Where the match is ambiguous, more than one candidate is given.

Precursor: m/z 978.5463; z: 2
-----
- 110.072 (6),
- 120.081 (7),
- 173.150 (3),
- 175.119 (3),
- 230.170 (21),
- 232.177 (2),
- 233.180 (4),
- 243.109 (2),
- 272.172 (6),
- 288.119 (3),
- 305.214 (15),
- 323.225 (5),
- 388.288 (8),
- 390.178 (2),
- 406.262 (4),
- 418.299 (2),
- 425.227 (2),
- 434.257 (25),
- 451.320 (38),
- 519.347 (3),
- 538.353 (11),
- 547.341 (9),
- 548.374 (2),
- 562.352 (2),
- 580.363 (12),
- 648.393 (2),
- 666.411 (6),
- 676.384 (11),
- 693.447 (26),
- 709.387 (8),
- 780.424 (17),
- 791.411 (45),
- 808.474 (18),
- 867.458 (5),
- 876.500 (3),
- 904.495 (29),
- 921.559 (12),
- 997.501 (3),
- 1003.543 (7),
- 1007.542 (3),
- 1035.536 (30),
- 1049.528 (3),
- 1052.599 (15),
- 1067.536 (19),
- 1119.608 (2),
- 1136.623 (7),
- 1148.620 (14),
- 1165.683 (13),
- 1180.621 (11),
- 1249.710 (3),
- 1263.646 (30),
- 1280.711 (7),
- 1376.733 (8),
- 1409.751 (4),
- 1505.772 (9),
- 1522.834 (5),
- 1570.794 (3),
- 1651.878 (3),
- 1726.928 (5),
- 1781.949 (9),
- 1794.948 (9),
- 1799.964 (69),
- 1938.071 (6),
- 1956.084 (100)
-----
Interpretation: [+304.2071]-ELEDIMIDLEK[+304.2071]
P(correct): 0.99
Other contenders: none
PTMs: a TMTpro tag on the N-terminus and a TMTpro tag on K11
Elemental formula: C74[13C]14H148N14[15N]4O28S
Error: -0.1 ppm
From protein: Myosin heavy chain, cardiac muscle isoform isoform X3 (LOC103050634, A0A9F2QWV4)
Protein positions: 1514-1524
Specificity: one end was not made by the enzyme
Residues the ladder does not order: none
Peak assignments: 305.21 (intact tag), 406.26 (a1), 434.26 (b1), 451.32 (y1), 519.35 (a2), 547.34 (b2), 562.35 (y2-18), 580.36 (y2), 648.39 (a3), 676.38 (b3), 693.45 (y3), 791.41 (b4), 808.47 (y4), 876.50 (a5), 904.50 (b5), 921.56 (y5), 1007.54 (a6), 1035.54 (b6), 1052.60 (y6), 1148.62 (b7), 1165.68 (y7), 1263.65 (b8), 1280.71 (y8), 1376.73 (b9), 1409.75 (y9), 1505.77 (b10), 1522.83 (y10), 1956.08 (precursor)

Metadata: Organism(s): Python bivittatus. Sample conditions: material: heart ventricle tissue; mixed: pooled feeding timepoints (TMT multiplex). Proteins were digested with trypsin. Spectra were acquired on Q Exactive HF-X. Fragment peaks have been charge-reduced to 1+ wherever their charge could be determined.